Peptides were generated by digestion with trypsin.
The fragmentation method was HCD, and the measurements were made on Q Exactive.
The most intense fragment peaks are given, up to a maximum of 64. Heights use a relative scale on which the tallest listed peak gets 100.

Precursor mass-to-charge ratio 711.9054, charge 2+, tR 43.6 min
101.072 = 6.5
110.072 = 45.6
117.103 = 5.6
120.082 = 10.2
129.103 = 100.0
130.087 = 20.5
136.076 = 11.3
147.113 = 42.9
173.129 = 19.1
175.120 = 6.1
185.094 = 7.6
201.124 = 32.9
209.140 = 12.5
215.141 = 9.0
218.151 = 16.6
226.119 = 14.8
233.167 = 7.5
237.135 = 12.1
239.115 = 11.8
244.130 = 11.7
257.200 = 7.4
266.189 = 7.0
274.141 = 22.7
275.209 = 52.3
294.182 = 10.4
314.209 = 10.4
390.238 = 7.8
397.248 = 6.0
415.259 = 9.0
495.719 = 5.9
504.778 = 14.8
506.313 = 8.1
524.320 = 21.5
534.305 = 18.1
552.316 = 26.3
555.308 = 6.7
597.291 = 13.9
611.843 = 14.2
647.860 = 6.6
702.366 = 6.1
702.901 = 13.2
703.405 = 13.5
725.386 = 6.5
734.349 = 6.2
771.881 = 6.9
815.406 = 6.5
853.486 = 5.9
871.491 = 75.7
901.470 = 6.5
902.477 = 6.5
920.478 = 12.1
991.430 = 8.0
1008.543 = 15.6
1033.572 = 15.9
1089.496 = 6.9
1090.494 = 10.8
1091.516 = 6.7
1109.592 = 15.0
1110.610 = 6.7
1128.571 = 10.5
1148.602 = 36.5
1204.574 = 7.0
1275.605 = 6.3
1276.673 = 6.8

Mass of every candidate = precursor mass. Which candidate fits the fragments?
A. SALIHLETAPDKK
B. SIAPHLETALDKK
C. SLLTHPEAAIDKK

The answer is SLLTHPEAAIDKK, option C.

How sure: confident
Peak labels:
110.072  immonium H
129.103  y1-H2O
130.087  y1-NH3
147.113  y1
173.129  a2
201.124  b2
215.141  LT internal
239.115  TH internal
244.130  DK internal
257.200  y2-H2O
275.209  y2
314.209  b3
390.238  y3
397.248  b4-H2O
415.259  b4
504.778  y9^2+
524.320  a5
534.305  b5-H2O
552.316  b5
555.308  y10^2+
597.291  PEAAID internal
611.843  y11^2+
702.901  precursor-H2O^2+
703.405  precursor-H2O^2+ isotope
853.486  y8-H2O
871.491  y8
902.477  b9-H2O
920.478  b9
1008.543  y9
1033.572  b10
1109.592  y10
1148.602  b11
1276.673  b12